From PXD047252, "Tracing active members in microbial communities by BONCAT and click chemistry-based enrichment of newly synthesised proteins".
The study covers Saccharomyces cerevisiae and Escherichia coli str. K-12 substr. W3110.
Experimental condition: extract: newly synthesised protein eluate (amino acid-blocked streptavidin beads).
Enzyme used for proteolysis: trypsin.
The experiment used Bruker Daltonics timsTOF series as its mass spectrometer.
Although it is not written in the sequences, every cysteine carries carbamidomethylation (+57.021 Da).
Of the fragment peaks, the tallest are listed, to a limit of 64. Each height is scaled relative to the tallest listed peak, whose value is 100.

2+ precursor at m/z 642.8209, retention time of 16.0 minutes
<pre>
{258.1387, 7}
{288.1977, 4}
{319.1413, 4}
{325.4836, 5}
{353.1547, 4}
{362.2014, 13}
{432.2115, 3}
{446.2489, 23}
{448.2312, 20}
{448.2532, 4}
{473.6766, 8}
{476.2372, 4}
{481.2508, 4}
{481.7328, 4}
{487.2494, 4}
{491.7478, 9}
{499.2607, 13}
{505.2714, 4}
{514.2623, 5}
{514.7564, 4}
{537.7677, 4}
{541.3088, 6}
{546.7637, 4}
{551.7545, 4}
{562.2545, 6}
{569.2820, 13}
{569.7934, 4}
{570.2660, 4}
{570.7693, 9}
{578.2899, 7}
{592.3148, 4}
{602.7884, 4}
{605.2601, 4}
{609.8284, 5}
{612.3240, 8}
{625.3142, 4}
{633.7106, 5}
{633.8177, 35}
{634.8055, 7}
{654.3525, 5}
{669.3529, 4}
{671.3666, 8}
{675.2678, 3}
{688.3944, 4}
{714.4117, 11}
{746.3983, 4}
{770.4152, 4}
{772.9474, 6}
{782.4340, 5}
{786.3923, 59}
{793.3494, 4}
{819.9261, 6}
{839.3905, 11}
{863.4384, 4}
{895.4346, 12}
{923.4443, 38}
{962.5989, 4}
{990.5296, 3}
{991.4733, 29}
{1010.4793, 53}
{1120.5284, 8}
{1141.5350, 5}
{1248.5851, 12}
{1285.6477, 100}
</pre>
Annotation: {"internal HSQ": 353.1547, "y3": 362.2014, "b4": 446.2489, "y4-H2O": 481.2508, "y4": 499.2607, "y10^2": 569.2820, "p-H2O^2": 633.8177, "b6": 671.3666, "b7": 786.3923, "y7": 839.3905, "b8": 923.4443, "b9": 1010.4793, "b10-H2O": 1120.5284}
Peptide call: FAARPQDHSQK
Confidence: 0.99
Elemental formula: C55H85N19O17
Monoisotopic mass: 1283.6371 Da
Error: -7.7 ppm
Share of listed intensity explained: 42%
Bond coverage: 6 of 10
From protein: Large ribosomal subunit protein uL4 (rplD, P60725)
Protein positions: 85-95
Observed mass: 1283.627 Da
Termini: one end was not made by the enzyme